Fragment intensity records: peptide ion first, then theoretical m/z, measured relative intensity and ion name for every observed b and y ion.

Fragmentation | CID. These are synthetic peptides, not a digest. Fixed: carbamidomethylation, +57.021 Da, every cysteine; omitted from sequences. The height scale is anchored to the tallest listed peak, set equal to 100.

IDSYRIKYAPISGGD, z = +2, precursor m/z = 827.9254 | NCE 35
• m=248.0877 i=1 (y3)
• m=316.1503 i=1 (b3)
• m=335.1198 i=6 (y4)
• m=438.7505 i=1 (b7 2+)
• m=448.2038 i=1 (y5)
• m=454.2296 i=1 (y9 2+)
• m=479.2137 i=1 (b4)
• m=520.2822 i=1 (b8 2+)
• m=545.2566 i=50 (y6)
• m=555.8007 i=1 (b9 2+)
• m=588.8222 i=1 (y11 2+)
• m=604.3271 i=2 (b10 2+)
• m=616.2937 i=20 (y7)
• m=635.3148 i=8 (b5)
• m=660.8691 i=14 (b11 2+)
• m=670.3539 i=2 (y12 2+)
• m=704.3852 i=10 (b12 2+)
• m=713.8699 i=100 (y13 2+)
• m=732.8959 i=4 (b13 2+)
• m=748.3988 i=10 (b6)
• m=761.4066 i=7 (b14 2+)
• m=771.3834 i=6 (y14 2+)
• m=779.3570 i=9 (y8)
• m=876.4938 i=23 (b7)
• m=907.4520 i=6 (y9)
• m=1020.5360 i=5 (y10)
• m=1039.5571 i=21 (b8)
• m=1110.5942 i=63 (b9)
• m=1176.6372 i=1 (y11)
• m=1207.6470 i=4 (b10)
• m=1320.7311 i=7 (b11)
• m=1339.7004 i=1 (y12)
• m=1407.7631 i=1 (b12)
• m=1426.7325 i=1 (y13)
• m=1541.7594 i=1 (y14)

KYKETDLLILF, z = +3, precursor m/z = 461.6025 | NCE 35
• m=166.0863 i=10 (y1)
• m=275.1552 i=1 (b4 2+)
• m=279.1703 i=3 (y2)
• m=292.1656 i=1 (b2)
• m=383.1925 i=3 (b6 2+)
• m=392.2544 i=1 (y3)
• m=420.2605 i=1 (b3)
• m=439.7346 i=1 (b7 2+)
• m=496.2766 i=2 (b8 2+)
• m=505.3384 i=1 (y4)
• m=549.3031 i=1 (b4)
• m=552.8186 i=13 (b9 2+)
• m=609.3607 i=100 (b10 2+)
• m=618.4225 i=1 (y5)
• m=650.3508 i=1 (b5)
• m=733.4495 i=1 (y6)
• m=765.3777 i=1 (b6)
• m=878.4618 i=1 (b7)
• m=963.5397 i=1 (y8)
• m=991.5459 i=1 (b8)
• m=1091.6346 i=1 (y9)
• m=1104.6299 i=1 (b9)

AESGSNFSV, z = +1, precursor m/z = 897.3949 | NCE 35
• m=288.1190 i=1 (b3)
• m=345.1405 i=1 (b4)
• m=352.1867 i=2 (y3)
• m=432.1725 i=3 (b5)
• m=466.2296 i=7 (y4)
• m=546.2155 i=20 (b6)
• m=553.2617 i=5 (y5)
• m=610.2831 i=7 (y6)
• m=693.2839 i=100 (b7)
• m=697.3151 i=72 (y7)
• m=780.3159 i=59 (b8)
• m=826.3577 i=6 (y8)

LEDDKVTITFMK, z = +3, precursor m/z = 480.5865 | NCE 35
• m=147.1128 i=1 (y1)
• m=213.1145 i=1 (y3 2+)
• m=243.1339 i=13 (b2)
• m=263.6383 i=1 (y4 2+)
• m=278.1533 i=1 (y2)
• m=301.1450 i=1 (b5 2+)
• m=320.1804 i=1 (y5 2+)
• m=350.6792 i=2 (b6 2+)
• m=358.1609 i=3 (b3)
• m=370.7042 i=2 (y6 2+)
• m=401.2031 i=3 (b7 2+)
• m=420.2384 i=1 (y7 2+)
• m=425.2217 i=4 (y3)
• m=457.7451 i=2 (b8 2+)
• m=473.1878 i=1 (b4)
• m=484.2859 i=1 (y8 2+)
• m=508.2690 i=1 (b9 2+)
• m=526.2694 i=13 (y4)
• m=541.7994 i=16 (y9 2+)
• m=581.8032 i=4 (b10 2+)
• m=599.3128 i=100 (y10 2+)
• m=601.2828 i=5 (b5)
• m=639.3535 i=8 (y5)
• m=647.3234 i=1 (b11 2+)
• m=663.8341 i=37 (y11 2+)
• m=700.3512 i=3 (b6)
• m=740.4011 i=8 (y6)
• m=801.3989 i=3 (b7)
• m=839.4695 i=2 (y7)
• m=914.4829 i=1 (b8)
• m=967.5645 i=1 (y8)
• m=1015.5306 i=1 (b9)
• m=1162.5990 i=1 (b10)

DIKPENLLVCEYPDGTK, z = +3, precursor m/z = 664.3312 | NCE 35
• m=229.1183 i=1 (b2)
• m=248.1605 i=1 (y2)
• m=259.1345 i=1 (y5 2+)
• m=292.1579 i=1 (b5 2+)
• m=305.1819 i=4 (y3)
• m=340.6661 i=1 (y6 2+)
• m=357.2133 i=11 (b3)
• m=405.1874 i=1 (y7 2+)
• m=405.7214 i=12 (b7 2+)
• m=420.2089 i=5 (y4)
• m=454.2660 i=6 (b4)
• m=462.2635 i=38 (b8 2+)
• m=485.2028 i=72 (y8 2+)
• m=511.7977 i=60 (b9 2+)
• m=517.2617 i=75 (y5)
• m=534.7369 i=74 (y9 2+)
• m=583.3086 i=7 (b5)
• m=591.8130 i=18 (b10 2+)
• m=647.8210 i=10 (y11 2+)
• m=656.3343 i=20 (b11 2+)
• m=680.3250 i=60 (y6)
• m=697.3515 i=10 (b6)
• m=704.8425 i=1 (y12 2+)
• m=769.3638 i=1 (y13 2+)
• m=809.3676 i=42 (y7)
• m=810.4356 i=61 (b7)
• m=817.8901 i=10 (y14 2+)
• m=922.9404 i=7 (b16 2+)
• m=923.5197 i=73 (b8)
• m=969.3982 i=100 (y8)
• m=1022.5881 i=36 (b9)
• m=1068.4667 i=41 (y9)
• m=1181.5507 i=3 (y10)
• m=1182.6188 i=4 (b10)
• m=1311.6613 i=2 (b11)
• m=1474.7246 i=1 (b12)

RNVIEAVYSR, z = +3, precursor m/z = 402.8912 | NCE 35
• m=136.0793 i=2 (b2 2+)
• m=175.1190 i=10 (y1)
• m=213.1108 i=6 (y3 2+)
• m=242.1555 i=14 (b4 2+)
• m=262.1510 i=21 (y2)
• m=262.6450 i=21 (y4 2+)
• m=271.1513 i=1 (b2)
• m=298.1635 i=19 (y5 2+)
• m=306.6768 i=16 (b5 2+)
• m=342.1954 i=31 (b6 2+)
• m=362.6848 i=7 (y6 2+)
• m=370.2197 i=14 (b3)
• m=391.7296 i=100 (b7 2+)
• m=419.2269 i=1 (y7 2+)
• m=425.2143 i=97 (y3)
• m=473.2613 i=21 (b8 2+)
• m=483.3038 i=15 (b4)
• m=516.7773 i=8 (b9 2+)
• m=524.2827 i=20 (y4)
• m=595.3198 i=16 (y5)
• m=612.3464 i=18 (b5)
• m=683.3835 i=26 (b6)
• m=724.3624 i=11 (y6)
• m=782.4519 i=5 (b7)
• m=837.4465 i=1 (y7)
• m=945.5153 i=1 (b8)

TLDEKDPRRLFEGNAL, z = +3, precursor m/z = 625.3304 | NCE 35
• m=203.1390 i=1 (y2)
• m=215.1390 i=1 (b2)
• m=317.1819 i=1 (y3)
• m=330.1660 i=1 (b3)
• m=374.2034 i=1 (y4)
• m=400.1953 i=1 (b7 2+)
• m=459.2086 i=1 (b4)
• m=460.2534 i=1 (y8 2+)
• m=478.2458 i=1 (b8 2+)
• m=503.2460 i=1 (y5)
• m=538.3040 i=1 (y9 2+)
• m=556.2964 i=1 (b9 2+)
• m=586.8304 i=100 (y10 2+)
• m=587.3035 i=100 (b5)
• m=612.8384 i=1 (b10 2+)
• m=644.3439 i=1 (y11 2+)
• m=650.3144 i=1 (y6)
• m=686.3726 i=1 (b11 2+)
• m=702.3304 i=32 (b6)
• m=708.3913 i=1 (y12 2+)
• m=750.8939 i=1 (b12 2+)
• m=763.3985 i=1 (y7)
• m=772.9126 i=1 (y13 2+)
• m=779.4046 i=1 (b13 2+)
• m=799.3832 i=1 (b7)
• m=830.4261 i=3 (y14 2+)
• m=836.4261 i=1 (b14 2+)
• m=871.9446 i=1 (b15 2+)
• m=886.9681 i=1 (y15 2+)
• m=919.4996 i=1 (y8)
• m=955.4843 i=1 (b8)
• m=1075.6007 i=1 (y9)
• m=1172.6534 i=1 (y10)

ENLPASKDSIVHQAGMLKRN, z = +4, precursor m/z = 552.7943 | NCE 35
• m=177.4518 i=1 (y4 3+)
• m=209.1321 i=3 (y3 2+)
• m=221.1320 i=1 (y5 3+)
• m=240.1391 i=1 (y6 3+)
• m=244.0928 i=16 (b2)
• m=263.8182 i=1 (y7 3+)
• m=289.1619 i=3 (y2)
• m=306.5044 i=1 (y8 3+)
• m=331.1943 i=2 (y5 2+)
• m=352.1907 i=19 (y9 3+)
• m=357.1768 i=10 (b3)
• m=359.7051 i=2 (y6 2+)
• m=395.2236 i=6 (y7 2+)
• m=417.2568 i=10 (y3)
• m=428.2140 i=1 (b8 2+)
• m=431.2262 i=1 (b12 3+)
• m=454.2296 i=5 (b4)
• m=471.7300 i=4 (b9 2+)
• m=473.9124 i=1 (b13 3+)
• m=516.5986 i=7 (b15 3+)
• m=525.2667 i=6 (b5)
• m=528.2720 i=100 (b10 2+)
• m=530.3409 i=7 (y4)
• m=532.9595 i=7 (y14 3+)
• m=577.3166 i=63 (y10 2+)
• m=633.8586 i=11 (y11 2+)
• m=640.6718 i=4 (b18 3+)
• m=646.3357 i=6 (b12 2+)
• m=661.3814 i=8 (y5)
• m=677.3746 i=9 (y12 2+)
• m=692.7054 i=22 (b19 3+)
• m=693.7091 i=22 (y19 3+)
• m=710.3650 i=2 (b13 2+)
• m=718.4028 i=13 (y6)
• m=734.8881 i=27 (y13 2+)
• m=740.3937 i=1 (b7)
• m=745.8835 i=1 (b14 2+)
• m=774.3943 i=2 (b15 2+)
• m=789.4399 i=10 (y7)
• m=842.4516 i=16 (y15 2+)
• m=855.4207 i=11 (b8)
• m=877.9702 i=2 (y16 2+)
• m=896.4565 i=1 (b17 2+)
• m=917.4985 i=7 (y8)
• m=926.4965 i=4 (y17 2+)
• m=942.4527 i=2 (b9)
• m=960.5040 i=1 (b18 2+)
• m=983.0386 i=1 (y18 2+)
• m=1038.5546 i=7 (b19 2+)
• m=1054.5575 i=1 (y9)
• m=1055.5367 i=3 (b10)
• m=1153.6259 i=1 (y10)
• m=1154.6052 i=1 (b11)
• m=1291.6641 i=1 (b12)

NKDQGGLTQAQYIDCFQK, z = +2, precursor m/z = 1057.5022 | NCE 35
• m=358.1721 i=12 (b3)
• m=422.2398 i=11 (y3)
• m=471.7356 i=2 (b9 2+)
• m=486.2307 i=6 (b4)
• m=507.2542 i=4 (b10 2+)
• m=543.2521 i=7 (b5)
• m=571.2834 i=2 (b11 2+)
• m=582.2704 i=93 (y4)
• m=600.2736 i=5 (b6)
• m=697.2974 i=77 (y5)
• m=701.3270 i=8 (y11 2+)
• m=709.3572 i=19 (b13 2+)
• m=713.3577 i=13 (b7)
• m=757.8690 i=12 (y12 2+)
• m=786.3798 i=11 (y13 2+)
• m=810.3815 i=44 (y6)
• m=814.4053 i=29 (b8)
• m=920.4202 i=15 (b16 2+)
• m=936.4332 i=16 (y16 2+)
• m=942.4639 i=45 (b9)
• m=973.4448 i=78 (y7)
• m=984.4495 i=26 (b17 2+)
• m=1000.4807 i=50 (y17 2+)
• m=1013.5010 i=100 (b10)
• m=1101.5034 i=32 (y8)
• m=1141.5596 i=36 (b11)
• m=1172.5405 i=59 (y9)
• m=1300.5990 i=29 (y10)
• m=1304.6229 i=28 (b12)
• m=1401.6467 i=80 (y11)
• m=1417.7070 i=41 (b13)
• m=1514.7308 i=12 (y12)
• m=1532.7340 i=80 (b14)
• m=1571.7522 i=19 (y13)
• m=1628.7737 i=28 (y14)
• m=1692.7646 i=3 (b15)
• m=1756.8323 i=22 (y15)
• m=1839.8330 i=11 (b16)
• m=1871.8593 i=18 (y16)
• m=1967.8916 i=2 (b17)